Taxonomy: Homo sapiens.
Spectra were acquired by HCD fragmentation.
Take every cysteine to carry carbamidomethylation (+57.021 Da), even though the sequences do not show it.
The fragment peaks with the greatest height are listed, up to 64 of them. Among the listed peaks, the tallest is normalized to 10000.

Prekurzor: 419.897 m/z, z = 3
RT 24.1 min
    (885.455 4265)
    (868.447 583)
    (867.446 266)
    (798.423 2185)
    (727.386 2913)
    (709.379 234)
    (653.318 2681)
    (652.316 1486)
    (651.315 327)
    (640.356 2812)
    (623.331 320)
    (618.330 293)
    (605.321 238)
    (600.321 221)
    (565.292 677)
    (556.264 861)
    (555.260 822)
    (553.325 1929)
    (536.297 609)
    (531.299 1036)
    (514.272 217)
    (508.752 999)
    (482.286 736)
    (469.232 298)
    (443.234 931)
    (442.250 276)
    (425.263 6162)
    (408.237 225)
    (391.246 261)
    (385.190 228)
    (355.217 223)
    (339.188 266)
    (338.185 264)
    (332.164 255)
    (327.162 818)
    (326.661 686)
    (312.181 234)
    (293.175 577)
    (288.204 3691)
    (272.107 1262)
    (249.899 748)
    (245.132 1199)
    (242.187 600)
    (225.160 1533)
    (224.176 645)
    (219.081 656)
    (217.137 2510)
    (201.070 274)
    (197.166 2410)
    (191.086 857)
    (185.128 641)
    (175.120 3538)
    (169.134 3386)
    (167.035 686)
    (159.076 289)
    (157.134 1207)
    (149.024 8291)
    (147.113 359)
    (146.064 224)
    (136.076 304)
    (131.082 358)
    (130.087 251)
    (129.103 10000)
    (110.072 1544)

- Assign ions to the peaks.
  175.120 [y1] | 288.204 [y2] | 425.263 [y3] | 553.325 [y4] | 640.356 [y5] | 727.386 [y6] | 798.423 [y7] | 885.455 [y8] | 443.234 [y8++] | 508.752 [y9++] | 565.292 [y10++] | 242.187 [b2] | 531.299 [b5] | 618.330 [b6] | 408.237 [y3-NH3] | 536.297 [y4-NH3] | 623.331 [y5-NH3] | 709.379 [y6-H2O] | 867.446 [y8-H2O] | 224.176 [b2-H2O] | 225.160 [b2-NH3] | 355.217 [b3-H2O] | 442.250 [b4-H2O] | 514.272 [b5-NH3] | 600.321 [b6-H2O] | 131.082 [internal SA-CO] | 159.076 [internal SA] | 191.086 [internal MS-CO] | 201.070 [internal MS-H2O] | 217.137 [internal LM-CO] | 219.081 [internal MS] | 245.132 [internal LM] | 332.164 [internal LMS] | 110.072 [imm(H)]

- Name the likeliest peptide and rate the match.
  KLMSASSQHLR, almost certain, 99%

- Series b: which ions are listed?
  b2, b5 and b6.